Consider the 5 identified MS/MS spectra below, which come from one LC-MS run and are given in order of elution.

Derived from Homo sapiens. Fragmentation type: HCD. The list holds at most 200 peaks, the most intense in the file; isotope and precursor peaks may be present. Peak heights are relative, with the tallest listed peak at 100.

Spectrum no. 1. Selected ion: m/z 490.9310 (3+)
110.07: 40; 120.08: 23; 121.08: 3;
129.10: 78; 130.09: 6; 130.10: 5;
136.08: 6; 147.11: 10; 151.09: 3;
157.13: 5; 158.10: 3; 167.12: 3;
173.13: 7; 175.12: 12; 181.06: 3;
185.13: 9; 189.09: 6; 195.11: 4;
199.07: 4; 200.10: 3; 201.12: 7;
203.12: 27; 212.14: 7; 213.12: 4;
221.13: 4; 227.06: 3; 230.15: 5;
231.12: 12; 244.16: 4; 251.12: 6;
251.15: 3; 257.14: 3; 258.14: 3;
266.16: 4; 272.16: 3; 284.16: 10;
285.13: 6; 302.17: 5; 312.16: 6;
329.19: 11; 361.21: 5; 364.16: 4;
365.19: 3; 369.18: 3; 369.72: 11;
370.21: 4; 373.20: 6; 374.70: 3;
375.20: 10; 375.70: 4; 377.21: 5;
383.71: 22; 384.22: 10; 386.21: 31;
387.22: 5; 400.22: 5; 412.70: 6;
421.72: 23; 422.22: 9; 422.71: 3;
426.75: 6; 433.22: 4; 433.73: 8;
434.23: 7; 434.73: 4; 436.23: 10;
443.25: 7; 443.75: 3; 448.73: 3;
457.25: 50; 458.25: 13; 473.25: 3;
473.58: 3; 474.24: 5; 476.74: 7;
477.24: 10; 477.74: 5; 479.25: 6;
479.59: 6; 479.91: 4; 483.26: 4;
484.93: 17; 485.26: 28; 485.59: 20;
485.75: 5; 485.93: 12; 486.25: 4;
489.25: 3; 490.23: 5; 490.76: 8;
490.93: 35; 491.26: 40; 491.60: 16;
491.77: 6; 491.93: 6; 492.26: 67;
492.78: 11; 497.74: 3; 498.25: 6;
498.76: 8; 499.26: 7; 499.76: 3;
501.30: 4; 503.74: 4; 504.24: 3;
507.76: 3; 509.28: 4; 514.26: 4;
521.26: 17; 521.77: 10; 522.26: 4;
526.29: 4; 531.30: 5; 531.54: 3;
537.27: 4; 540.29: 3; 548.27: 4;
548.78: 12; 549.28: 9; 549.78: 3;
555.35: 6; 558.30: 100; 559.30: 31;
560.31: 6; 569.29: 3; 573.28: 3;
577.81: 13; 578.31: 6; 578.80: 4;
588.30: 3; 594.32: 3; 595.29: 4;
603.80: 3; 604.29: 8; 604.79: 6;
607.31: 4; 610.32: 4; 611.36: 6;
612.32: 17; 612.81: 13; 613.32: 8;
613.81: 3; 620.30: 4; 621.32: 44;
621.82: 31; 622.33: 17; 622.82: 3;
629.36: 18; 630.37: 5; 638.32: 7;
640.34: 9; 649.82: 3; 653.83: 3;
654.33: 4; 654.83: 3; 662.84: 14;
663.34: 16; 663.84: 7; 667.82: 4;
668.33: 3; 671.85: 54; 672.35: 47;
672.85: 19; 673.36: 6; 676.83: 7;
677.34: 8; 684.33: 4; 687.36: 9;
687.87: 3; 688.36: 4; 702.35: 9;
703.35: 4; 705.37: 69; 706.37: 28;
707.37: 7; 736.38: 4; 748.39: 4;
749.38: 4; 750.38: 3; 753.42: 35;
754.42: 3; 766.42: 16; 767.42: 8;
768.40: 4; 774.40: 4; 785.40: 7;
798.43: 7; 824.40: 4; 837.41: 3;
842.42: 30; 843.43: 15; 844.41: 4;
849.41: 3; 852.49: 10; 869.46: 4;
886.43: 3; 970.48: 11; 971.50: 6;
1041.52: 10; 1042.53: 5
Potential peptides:
* KTSLAQHFTAGPGR | secure
Monoisotopic mass: 1469.7739 Da | Share of listed intensity explained: 62% | Species: Homo sapiens
Assignments: y_1 at 175.12 | y_3 at 329.19 | y_4 at 386.21 | y_5 at 457.25 | y_6 at 558.30 | y_7 at 705.37 | y_8 at 842.42 | y_8(2+) at 421.72 | y_9 at 970.48 | y_9(2+) at 485.75 | y_10 at 1041.52 | y_10(2+) at 521.26 | y_11(2+) at 577.81 | y_12(2+) at 621.32 | y_13(2+) at 671.85 | b_2 at 230.15 | b_5 at 501.30 | b_6 at 629.36 | b_7 at 766.42 | b_7(2+) at 383.71 | y_3-17 at 312.16 | y_4-17 at 369.18 | y_6-18 at 540.29 | y_7-18 at 687.36 | y_9-18(2+) at 476.74 | y_9-17(2+) at 477.24 | y_11-17(2+) at 569.29 | y_12-17(2+) at 612.81 | y_13-18(2+) at 662.84 | b_2-18 at 212.14 | b_2-17 at 213.12 | b_6-18 at 611.36 | b_7-18(2+) at 374.70 | b_7-17(2+) at 375.20 | b_8-17(2+) at 448.73 | precursor-18(3+) at 484.93 | precursor-17(3+) at 485.26 | precursor(3+) at 490.93 | int LA-28 at 157.13 | int SL-28 at 173.13 | int LA at 185.13 | int TS at 189.09 | int AQ at 200.10 | int SL at 201.12 | int TSL-18 at 284.16 | int HF at 285.13 | int TSL at 302.17 | int TSLA at 373.20 | int SLAQ at 400.22 | immonium H at 110.07 | immonium F at 120.08 | immonium F M+1 at 121.08 | b_7(2+) M+1 at 384.22 | y_4 M+1 at 387.22 | y_8(2+) M+1 at 422.22 | y_8(2+) M+2 at 422.71 | y_5 M+1 at 458.25 | y_9-17(2+) M+1 at 477.74 | precursor-17(3+) M+1 at 485.59 | precursor-17(3+) M+2 at 485.93 | y_9(2+) M+1 at 486.25 | precursor(3+) M+1 at 491.26 | precursor(3+) M+2 at 491.60 | precursor(3+) M+3 at 491.93 | y_10(2+) M+1 at 521.77 | y_6 M+1 at 559.30 | y_6 M+2 at 560.31 | y_11(2+) M+1 at 578.31 | y_12-17(2+) M+1 at 613.32 | y_12(2+) M+1 at 621.82 | y_12(2+) M+2 at 622.33 | b_6 M+1 at 630.37 | y_13-18(2+) M+1 at 663.34 | y_13-18(2+) M+2 at 663.84 | y_13(2+) M+1 at 672.35 | y_13(2+) M+2 at 672.85 | y_7-18 M+1 at 688.36 | y_7 M+1 at 706.37 | y_7 M+2 at 707.37 | b_7 M+1 at 767.42 | y_8 M+1 at 843.43 | y_10 M+1 at 1042.53

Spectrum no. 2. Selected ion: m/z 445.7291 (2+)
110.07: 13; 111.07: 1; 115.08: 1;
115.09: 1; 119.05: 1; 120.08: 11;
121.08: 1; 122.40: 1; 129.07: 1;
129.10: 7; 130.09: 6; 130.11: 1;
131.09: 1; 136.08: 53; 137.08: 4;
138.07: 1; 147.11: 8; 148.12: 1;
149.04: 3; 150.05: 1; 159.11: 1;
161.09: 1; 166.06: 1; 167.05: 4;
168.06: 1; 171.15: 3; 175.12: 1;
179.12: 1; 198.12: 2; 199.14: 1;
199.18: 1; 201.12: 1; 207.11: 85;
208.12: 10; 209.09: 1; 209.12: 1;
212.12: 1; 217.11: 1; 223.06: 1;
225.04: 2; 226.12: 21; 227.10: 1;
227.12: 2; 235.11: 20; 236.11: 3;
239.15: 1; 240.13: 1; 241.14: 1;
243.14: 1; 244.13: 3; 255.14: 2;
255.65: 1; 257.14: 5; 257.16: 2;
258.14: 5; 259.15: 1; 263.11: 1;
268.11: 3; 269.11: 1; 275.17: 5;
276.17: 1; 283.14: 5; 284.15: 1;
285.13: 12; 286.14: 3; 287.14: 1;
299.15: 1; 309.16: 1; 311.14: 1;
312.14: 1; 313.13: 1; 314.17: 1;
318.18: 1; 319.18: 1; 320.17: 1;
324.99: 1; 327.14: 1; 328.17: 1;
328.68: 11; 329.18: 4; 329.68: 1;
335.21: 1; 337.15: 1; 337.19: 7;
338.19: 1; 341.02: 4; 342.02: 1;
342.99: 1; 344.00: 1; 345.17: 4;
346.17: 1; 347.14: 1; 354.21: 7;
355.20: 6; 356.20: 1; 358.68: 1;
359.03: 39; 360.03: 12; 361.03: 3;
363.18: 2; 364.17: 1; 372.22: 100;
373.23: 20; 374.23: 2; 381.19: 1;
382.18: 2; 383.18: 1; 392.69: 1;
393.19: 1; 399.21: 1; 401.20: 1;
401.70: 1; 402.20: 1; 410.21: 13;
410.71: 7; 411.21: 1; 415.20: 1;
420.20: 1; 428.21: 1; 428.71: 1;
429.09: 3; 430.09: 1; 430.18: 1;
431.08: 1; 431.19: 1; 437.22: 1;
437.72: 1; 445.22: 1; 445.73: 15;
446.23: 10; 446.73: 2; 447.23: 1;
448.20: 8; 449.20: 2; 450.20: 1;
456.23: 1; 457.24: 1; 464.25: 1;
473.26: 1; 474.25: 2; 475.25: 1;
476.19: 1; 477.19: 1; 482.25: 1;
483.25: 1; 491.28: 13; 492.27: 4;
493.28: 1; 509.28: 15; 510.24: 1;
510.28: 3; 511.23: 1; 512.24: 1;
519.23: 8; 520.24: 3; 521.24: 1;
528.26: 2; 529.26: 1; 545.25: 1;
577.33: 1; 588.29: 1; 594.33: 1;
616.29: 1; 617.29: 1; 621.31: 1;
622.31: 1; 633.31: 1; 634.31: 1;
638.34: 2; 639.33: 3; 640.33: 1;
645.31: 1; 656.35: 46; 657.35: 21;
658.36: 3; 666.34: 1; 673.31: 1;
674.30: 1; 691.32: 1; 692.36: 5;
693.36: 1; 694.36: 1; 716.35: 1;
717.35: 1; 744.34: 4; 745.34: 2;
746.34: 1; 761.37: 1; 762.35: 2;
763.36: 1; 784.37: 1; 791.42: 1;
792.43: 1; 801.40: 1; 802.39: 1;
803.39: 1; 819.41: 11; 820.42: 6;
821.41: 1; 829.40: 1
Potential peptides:
* AYFHPQK | secure
Monoisotopic mass: 889.4446 Da | Share of listed intensity explained: 78% | Species: Homo sapiens
Assignments: y_1 at 147.11 | y_2 at 275.17 | y_3 at 372.22 | y_4 at 509.28 | y_4(2+) at 255.14 | y_5 at 656.35 | y_5(2+) at 328.68 | y_6 at 819.41 | y_6(2+) at 410.21 | b_2 at 235.11 | b_4 at 519.23 | b_5 at 616.29 | b_6 at 744.34 | y_1-18 at 129.10 | y_1-17 at 130.09 | y_2-18 at 257.16 | y_2-17 at 258.14 | y_3-18 at 354.21 | y_3-17 at 355.20 | y_5-17 at 639.33 | y_5-17(2+) at 320.17 | y_6-17 at 802.39 | y_6-17(2+) at 401.70 | a_2 at 207.11 | a_5 at 588.29 | a_6 at 716.35 | precursor-17(2+) at 437.22 | precursor(2+) at 445.73 | int PQ-28 at 198.12 | int PQ at 226.12 | int FH-28 at 257.14 | int YF-28 at 283.14 | int FH at 285.13 | int YF at 311.14 | int HPQ at 363.18 | int YFH at 448.20 | int YFHP at 545.25 | immonium H at 110.07 | immonium F at 120.08 | immonium Y at 136.08 | immonium H M+1 at 111.07 | immonium F M+1 at 121.08 | y_1-18 M+1 at 130.11 | y_1-17 M+1 at 131.09 | immonium Y M+1 at 137.08 | y_1 M+1 at 148.12 | a_2 M+1 at 208.12 | a_2 M+2 at 209.12 | int PQ M+1 at 227.12 | b_2 M+1 at 236.11 | y_4(2+) M+1 at 255.65 | y_2-17 M+1 at 259.15 | y_2 M+1 at 276.17 | int YF-28 M+1 at 284.15 | int FH M+1 at 286.14 | int FH M+2 at 287.14 | int YF M+1 at 312.14 | y_5(2+) M+1 at 329.18 | y_5(2+) M+2 at 329.68 | y_3-17 M+1 at 356.20 | y_3 M+1 at 373.23 | y_3 M+2 at 374.23 | y_6-17(2+) M+1 at 402.20 | y_6(2+) M+1 at 410.71 | y_6(2+) M+2 at 411.21 | precursor-17(2+) M+1 at 437.72 | precursor(2+) M+1 at 446.23 | precursor(2+) M+2 at 446.73 | precursor(2+) M+3 at 447.23 | int YFH M+1 at 449.20 | int YFH M+2 at 450.20 | y_4 M+1 at 510.28 | b_4 M+1 at 520.24 | b_4 M+2 at 521.24 | b_5 M+1 at 617.29 | y_5-17 M+1 at 640.33 | y_5 M+1 at 657.35 | y_5 M+2 at 658.36 | a_6 M+1 at 717.35 | b_6 M+1 at 745.34 | b_6 M+2 at 746.34 | y_6-17 M+1 at 803.39 | y_6 M+1 at 820.42 | y_6 M+2 at 821.41

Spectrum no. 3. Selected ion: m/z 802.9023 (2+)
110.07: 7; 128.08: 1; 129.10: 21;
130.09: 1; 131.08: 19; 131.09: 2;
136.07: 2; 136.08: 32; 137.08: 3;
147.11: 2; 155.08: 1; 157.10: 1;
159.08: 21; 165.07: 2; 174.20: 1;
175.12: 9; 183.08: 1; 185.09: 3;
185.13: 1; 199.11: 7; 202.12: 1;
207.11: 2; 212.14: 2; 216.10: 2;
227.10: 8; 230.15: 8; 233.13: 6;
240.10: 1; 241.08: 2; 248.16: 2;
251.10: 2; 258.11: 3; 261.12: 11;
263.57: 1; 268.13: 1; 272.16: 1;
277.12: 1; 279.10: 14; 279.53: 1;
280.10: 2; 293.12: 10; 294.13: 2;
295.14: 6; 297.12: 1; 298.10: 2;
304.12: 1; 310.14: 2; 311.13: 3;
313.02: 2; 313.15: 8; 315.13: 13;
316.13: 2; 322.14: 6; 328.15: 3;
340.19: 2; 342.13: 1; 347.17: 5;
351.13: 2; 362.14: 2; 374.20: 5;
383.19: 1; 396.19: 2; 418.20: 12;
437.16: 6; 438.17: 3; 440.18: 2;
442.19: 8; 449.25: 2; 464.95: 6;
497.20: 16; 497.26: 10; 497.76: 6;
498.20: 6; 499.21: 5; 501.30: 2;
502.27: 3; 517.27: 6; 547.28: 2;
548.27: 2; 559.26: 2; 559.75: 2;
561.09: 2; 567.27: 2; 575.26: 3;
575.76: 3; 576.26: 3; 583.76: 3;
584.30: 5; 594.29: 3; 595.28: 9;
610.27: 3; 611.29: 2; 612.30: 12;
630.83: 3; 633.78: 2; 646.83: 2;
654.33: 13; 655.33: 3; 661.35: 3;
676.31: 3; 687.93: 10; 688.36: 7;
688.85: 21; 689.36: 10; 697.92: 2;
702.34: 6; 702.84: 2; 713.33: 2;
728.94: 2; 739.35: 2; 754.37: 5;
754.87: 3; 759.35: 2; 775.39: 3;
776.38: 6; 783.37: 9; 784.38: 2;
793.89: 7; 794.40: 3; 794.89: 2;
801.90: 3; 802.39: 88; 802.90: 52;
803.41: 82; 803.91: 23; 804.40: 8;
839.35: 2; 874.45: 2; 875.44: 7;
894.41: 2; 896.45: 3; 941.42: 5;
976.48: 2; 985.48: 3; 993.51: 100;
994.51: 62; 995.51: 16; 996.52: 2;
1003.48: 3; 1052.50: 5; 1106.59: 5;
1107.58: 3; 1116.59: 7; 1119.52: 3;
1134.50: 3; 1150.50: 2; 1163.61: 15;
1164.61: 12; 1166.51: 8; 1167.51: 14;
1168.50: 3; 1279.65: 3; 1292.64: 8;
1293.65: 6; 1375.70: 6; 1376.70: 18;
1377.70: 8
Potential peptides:
* PSQEGLPLEHVAGDR | secure
Monoisotopic mass: 1603.7954 Da | Share of listed intensity explained: 48% | Species: Homo sapiens
Assignments: y_1 at 175.12 | y_3 at 347.17 | y_4 at 418.20 | y_5 at 517.27 | y_6 at 654.33 | y_7 at 783.37 | y_8 at 896.45 | y_9 at 993.51 | y_9(2+) at 497.26 | y_10 at 1106.59 | y_11 at 1163.61 | y_12 at 1292.64 | y_12(2+) at 646.83 | y_14(2+) at 754.37 | b_2 at 185.09 | b_3 at 313.15 | b_4 at 442.19 | b_5 at 499.21 | b_6 at 612.30 | y_9-17 at 976.48 | y_13-17(2+) at 702.34 | b_3-18 at 295.14 | b_6-18 at 594.29 | a_2 at 157.10 | a_6 at 584.30 | precursor-18(2+) at 793.89 | precursor(2+) at 802.90 | int QEG-18 at 297.12 | int QEG at 315.13 | int PLE at 340.19 | immonium H at 110.07 | int QEG M+1 at 316.13 | y_9(2+) M+1 at 497.76 | y_13-17(2+) M+1 at 702.84 | y_14(2+) M+1 at 754.87 | precursor-18(2+) M+1 at 794.40 | precursor(2+) M+1 at 803.41 | precursor(2+) M+2 at 803.91 | y_9 M+1 at 994.51 | y_9 M+2 at 995.51 | y_11 M+1 at 1164.61 | y_12 M+1 at 1293.65

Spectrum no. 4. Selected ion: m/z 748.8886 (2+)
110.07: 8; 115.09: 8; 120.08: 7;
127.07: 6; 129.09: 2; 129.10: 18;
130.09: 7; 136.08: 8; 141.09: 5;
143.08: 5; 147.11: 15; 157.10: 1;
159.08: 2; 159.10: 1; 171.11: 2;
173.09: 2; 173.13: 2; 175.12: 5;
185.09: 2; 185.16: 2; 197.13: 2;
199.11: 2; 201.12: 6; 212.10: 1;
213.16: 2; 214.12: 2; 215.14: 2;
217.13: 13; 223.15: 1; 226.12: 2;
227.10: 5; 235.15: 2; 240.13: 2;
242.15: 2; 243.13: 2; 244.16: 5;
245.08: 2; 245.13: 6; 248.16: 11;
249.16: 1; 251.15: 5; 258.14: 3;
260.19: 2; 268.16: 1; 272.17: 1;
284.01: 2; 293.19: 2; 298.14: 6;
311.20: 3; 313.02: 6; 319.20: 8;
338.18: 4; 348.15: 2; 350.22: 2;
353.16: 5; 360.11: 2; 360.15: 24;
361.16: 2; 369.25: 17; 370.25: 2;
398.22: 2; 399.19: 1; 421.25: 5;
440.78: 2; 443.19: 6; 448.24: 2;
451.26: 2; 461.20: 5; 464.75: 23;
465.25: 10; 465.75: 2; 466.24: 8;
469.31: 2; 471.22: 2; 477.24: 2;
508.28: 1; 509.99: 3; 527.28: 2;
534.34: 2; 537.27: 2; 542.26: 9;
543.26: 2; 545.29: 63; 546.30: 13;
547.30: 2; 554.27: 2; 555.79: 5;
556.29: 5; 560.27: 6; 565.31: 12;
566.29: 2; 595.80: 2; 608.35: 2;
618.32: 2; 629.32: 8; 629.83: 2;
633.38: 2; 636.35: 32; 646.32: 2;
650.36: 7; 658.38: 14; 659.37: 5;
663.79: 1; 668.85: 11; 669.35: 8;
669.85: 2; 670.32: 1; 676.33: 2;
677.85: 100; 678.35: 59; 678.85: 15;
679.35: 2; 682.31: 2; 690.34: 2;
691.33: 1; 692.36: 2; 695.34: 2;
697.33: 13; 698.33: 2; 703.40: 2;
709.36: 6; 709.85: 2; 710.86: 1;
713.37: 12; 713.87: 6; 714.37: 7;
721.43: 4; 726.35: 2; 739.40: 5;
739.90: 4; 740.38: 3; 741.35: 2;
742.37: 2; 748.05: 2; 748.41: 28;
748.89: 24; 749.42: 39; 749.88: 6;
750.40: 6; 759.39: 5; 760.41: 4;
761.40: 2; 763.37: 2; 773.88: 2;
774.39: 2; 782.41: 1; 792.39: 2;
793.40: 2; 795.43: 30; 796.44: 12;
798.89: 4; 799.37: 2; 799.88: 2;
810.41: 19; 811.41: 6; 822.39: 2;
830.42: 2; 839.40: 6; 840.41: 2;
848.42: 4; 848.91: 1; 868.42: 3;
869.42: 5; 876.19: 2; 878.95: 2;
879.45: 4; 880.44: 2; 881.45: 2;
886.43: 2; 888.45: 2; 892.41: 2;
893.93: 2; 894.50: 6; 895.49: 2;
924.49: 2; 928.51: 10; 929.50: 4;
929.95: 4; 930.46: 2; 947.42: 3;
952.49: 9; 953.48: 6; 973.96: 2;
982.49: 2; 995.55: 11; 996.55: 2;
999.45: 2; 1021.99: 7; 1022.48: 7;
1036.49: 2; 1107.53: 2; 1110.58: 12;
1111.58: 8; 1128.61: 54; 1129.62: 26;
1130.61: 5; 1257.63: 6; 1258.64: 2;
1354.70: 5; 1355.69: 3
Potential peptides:
* AAPFDTVHIPEATK | secure
Monoisotopic mass: 1495.7671 Da | Share of listed intensity explained: 52% | Species: Homo sapiens
Assignments: y_1 at 147.11 | y_2 at 248.16 | y_3 at 319.20 | y_4 at 448.24 | y_5 at 545.29 | y_6 at 658.38 | y_7 at 795.43 | y_7(2+) at 398.22 | y_8 at 894.50 | y_9 at 995.55 | y_10 at 1110.58 | y_10(2+) at 555.79 | y_11 at 1257.63 | y_11(2+) at 629.32 | y_12 at 1354.70 | y_12(2+) at 677.85 | y_13(2+) at 713.37 | b_2 at 143.08 | b_3 at 240.13 | b_8 at 839.40 | b_9 at 952.49 | y_1-18 at 129.10 | y_1-17 at 130.09 | y_5-18 at 527.28 | y_12-18(2+) at 668.85 | a_2 at 115.09 | a_8 at 811.41 | a_9 at 924.49 | precursor-17(2+) at 740.38 | precursor(2+) at 748.89 | int AT at 173.09 | int TV-28 at 173.13 | int PE-28 at 199.11 | int TV at 201.12 | int PF-28 at 217.13 | int HI-28 at 223.15 | int PE at 227.10 | int PF at 245.13 | int HI at 251.15 | int PEA at 298.14 | int TVH at 338.18 | int VHI at 350.22 | int PFD at 360.15 | int PEAT at 399.19 | int TVHI at 451.26 | int PFDT at 461.20 | int HIPE at 477.24 | int PFDTV at 560.27 | int PFDTVH at 697.33 | immonium H at 110.07 | immonium F at 120.08 | int PFD M+1 at 361.16 | y_5 M+1 at 546.30 | y_5 M+2 at 547.30 | y_11(2+) M+1 at 629.83 | y_12(2+) M+1 at 678.35 | y_12(2+) M+2 at 678.85 | y_12(2+) M+3 at 679.35 | y_13(2+) M+1 at 713.87 | y_7 M+1 at 796.44 | b_8 M+1 at 840.41 | y_8 M+1 at 895.49 | y_9 M+1 at 996.55 | y_10 M+1 at 1111.58 | y_11 M+1 at 1258.64 | y_12 M+1 at 1355.69

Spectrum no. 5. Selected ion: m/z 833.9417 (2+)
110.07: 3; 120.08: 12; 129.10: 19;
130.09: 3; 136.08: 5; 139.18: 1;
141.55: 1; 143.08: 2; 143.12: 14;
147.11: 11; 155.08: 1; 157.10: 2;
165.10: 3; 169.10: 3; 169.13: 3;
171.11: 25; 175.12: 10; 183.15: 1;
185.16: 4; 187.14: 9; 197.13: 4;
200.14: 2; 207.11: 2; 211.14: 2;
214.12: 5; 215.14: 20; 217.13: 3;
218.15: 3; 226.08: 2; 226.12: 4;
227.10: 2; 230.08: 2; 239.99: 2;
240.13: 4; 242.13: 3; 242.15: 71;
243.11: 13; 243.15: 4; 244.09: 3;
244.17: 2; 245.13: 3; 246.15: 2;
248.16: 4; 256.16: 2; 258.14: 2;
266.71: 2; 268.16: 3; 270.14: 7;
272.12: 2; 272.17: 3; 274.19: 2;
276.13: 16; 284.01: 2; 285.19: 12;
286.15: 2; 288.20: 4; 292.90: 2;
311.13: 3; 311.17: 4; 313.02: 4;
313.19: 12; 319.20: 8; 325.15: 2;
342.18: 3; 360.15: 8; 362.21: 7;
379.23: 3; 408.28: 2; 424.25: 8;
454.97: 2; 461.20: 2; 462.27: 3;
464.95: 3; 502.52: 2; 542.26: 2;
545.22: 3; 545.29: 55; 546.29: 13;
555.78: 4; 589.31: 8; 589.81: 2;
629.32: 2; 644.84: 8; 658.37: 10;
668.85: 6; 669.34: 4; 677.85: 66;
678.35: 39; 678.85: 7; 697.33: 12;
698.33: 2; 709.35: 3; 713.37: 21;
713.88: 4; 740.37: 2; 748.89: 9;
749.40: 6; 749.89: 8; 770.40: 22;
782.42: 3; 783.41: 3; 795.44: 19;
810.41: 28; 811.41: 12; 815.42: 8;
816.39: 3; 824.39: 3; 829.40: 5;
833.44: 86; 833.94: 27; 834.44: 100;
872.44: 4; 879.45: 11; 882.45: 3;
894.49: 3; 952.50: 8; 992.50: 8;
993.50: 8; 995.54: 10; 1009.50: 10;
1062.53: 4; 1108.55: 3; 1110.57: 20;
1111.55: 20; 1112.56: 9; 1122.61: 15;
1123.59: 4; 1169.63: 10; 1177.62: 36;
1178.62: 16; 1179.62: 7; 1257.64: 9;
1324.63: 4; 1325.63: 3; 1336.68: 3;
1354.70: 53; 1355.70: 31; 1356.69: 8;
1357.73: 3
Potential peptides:
* AVAAPFDTVHIPEATK | secure
Monoisotopic mass: 1665.8726 Da | Share of listed intensity explained: 50% | Species: Homo sapiens
Assignments: y_1 at 147.11 | y_2 at 248.16 | y_3 at 319.20 | y_5 at 545.29 | y_6 at 658.37 | y_7 at 795.44 | y_8 at 894.49 | y_9 at 995.54 | y_10 at 1110.57 | y_10(2+) at 555.78 | y_11 at 1257.64 | y_11(2+) at 629.32 | y_12 at 1354.70 | y_12(2+) at 677.85 | y_13(2+) at 713.37 | y_14(2+) at 748.89 | b_2 at 171.11 | b_3 at 242.15 | b_4 at 313.19 | b_9 at 872.44 | b_10 at 1009.50 | b_11 at 1122.61 | y_1-18 at 129.10 | y_1-17 at 130.09 | y_12-18 at 1336.68 | y_12-18(2+) at 668.85 | y_12-17(2+) at 669.34 | y_14-17(2+) at 740.37 | a_2 at 143.12 | a_4 at 285.19 | precursor(2+) at 833.94 | int AA at 143.08 | int AP at 169.10 | int IP-28 at 183.15 | int IP at 211.14 | int PF-28 at 217.13 | int PE at 227.10 | int AAP at 240.13 | int PF at 245.13 | int PFD at 360.15 | int PFDT at 461.20 | int PFDTVH at 697.33 | immonium H at 110.07 | immonium F at 120.08 | b_3 M+1 at 243.15 | y_5 M+1 at 546.29 | y_12(2+) M+1 at 678.35 | y_12(2+) M+2 at 678.85 | int PFDTVH M+1 at 698.33 | y_12 M+1 at 1355.70